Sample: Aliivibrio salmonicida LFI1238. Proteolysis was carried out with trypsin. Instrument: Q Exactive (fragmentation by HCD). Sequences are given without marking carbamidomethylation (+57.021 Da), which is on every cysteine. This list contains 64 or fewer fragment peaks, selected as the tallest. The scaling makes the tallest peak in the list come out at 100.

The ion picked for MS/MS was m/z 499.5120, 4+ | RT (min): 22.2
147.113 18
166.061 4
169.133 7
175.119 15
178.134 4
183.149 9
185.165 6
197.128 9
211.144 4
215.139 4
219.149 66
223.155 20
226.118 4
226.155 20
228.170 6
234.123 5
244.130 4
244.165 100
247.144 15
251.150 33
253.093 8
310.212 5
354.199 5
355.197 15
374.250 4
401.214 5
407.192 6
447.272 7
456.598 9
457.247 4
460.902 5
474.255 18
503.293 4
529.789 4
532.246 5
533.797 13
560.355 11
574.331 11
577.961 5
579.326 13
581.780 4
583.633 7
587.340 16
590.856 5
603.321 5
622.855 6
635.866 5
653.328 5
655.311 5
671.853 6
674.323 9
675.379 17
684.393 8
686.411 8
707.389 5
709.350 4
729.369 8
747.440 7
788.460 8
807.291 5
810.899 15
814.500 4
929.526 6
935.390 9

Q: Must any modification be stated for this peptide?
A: No, none.

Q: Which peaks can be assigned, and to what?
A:
| m/z | ion |
|---|---|
| 147.113 | y1 |
| 197.128 | internal LT-H2O |
| 215.139 | internal LT |
| 219.149 | a2 |
| 226.155 | y2-H2O |
| 228.170 | internal VK |
| 244.130 | internal DK |
| 244.165 | y2 |
| 247.144 | b2 |
| 253.093 | internal HD |
| 355.197 | y3-H2O |
| 407.192 | internal KYD |
| 474.255 | y4 |
| 533.797 | y9++ |
| 583.633 | y14+++ |
| 587.340 | y5 |
| 653.328 | b5 |
| 655.311 | b10++ |
| 671.853 | y11++ |
| 686.411 | y6 |
| 729.369 | y12++ |
| 810.899 | y13++ |
| 814.500 | y7 |
| 929.526 | y8 |

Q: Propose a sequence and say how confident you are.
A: FVKYDFEHDKVLTEPK (99%)
Looks chimeric with: HLPVLM[Oxidation]ITAEAKR/3 at m/z 498.95, with y1 175.119, b2 251.150, y3 374.250, b4 447.272, y4 503.293, b5 560.355, y5 574.331, y6 675.379, b6 707.389, y7 788.460